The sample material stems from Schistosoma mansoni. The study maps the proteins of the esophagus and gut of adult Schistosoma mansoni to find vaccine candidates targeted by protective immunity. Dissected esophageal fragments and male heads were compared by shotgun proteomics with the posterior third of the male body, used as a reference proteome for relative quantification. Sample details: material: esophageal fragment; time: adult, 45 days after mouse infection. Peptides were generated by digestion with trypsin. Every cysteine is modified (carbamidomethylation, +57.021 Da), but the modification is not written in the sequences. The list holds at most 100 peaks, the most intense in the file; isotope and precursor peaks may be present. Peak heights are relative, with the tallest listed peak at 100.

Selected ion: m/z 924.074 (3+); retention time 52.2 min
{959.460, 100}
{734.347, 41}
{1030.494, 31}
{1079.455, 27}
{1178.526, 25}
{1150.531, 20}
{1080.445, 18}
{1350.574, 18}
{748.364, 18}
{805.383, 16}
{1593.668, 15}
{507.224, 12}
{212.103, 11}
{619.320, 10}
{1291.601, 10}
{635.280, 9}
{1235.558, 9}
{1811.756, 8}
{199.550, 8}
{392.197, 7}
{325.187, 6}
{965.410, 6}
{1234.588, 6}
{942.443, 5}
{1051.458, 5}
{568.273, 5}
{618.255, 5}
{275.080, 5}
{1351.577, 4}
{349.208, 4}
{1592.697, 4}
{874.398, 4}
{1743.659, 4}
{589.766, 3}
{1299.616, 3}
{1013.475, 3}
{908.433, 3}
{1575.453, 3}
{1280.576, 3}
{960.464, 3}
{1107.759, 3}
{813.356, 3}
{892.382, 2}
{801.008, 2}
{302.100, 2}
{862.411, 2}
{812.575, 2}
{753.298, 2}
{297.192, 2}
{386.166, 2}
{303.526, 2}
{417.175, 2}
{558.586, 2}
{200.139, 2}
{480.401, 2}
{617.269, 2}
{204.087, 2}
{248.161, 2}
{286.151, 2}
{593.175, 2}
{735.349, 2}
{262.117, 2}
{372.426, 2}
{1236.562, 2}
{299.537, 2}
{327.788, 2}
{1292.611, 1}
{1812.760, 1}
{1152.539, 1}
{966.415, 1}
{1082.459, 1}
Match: REYGLDACNVGDEGGFAPNIQDNMK
Reliability: 0.99
Modifications: only the fixed ones
Theoretical neutral mass: 2769.2123 Da
Bond coverage: 19 of 24
Measured neutral mass: 2769.200 Da
Stretches of unproven order: R1-E2, Y3-L5, N23-K25
Labelled peaks: int(PN) 212.10, int(GGF) 262.12, int(CN) 275.08, b2 286.15, int(GDE) 302.10, int(PNI) 325.19, int(NVGD) 386.17, y3 392.20, y4 507.22, int(PNIQD) 568.27, b10++ 589.77, y5-H2O 617.27, y5-NH3 618.26, b5 619.32, y5 635.28, b6 734.35, b6 isotope 735.35, y6 748.36, b7 805.38, y7 862.41, y8-NH3 942.44, y8 959.46, y8 isotope 960.46, b8 965.41, b8 isotope 966.42, y9-NH3 1013.48, y9 1030.49, a9 1051.46, b9 1079.46, a10 1150.53, b10 1178.53, y11 1234.59, b11 1235.56, b11 isotope 1236.56, y12 1291.60, y12 isotope 1292.61, b12 1350.57, b12 isotope 1351.58, y15 1592.70, b15 1593.67, b17 1811.76, b17 isotope 1812.76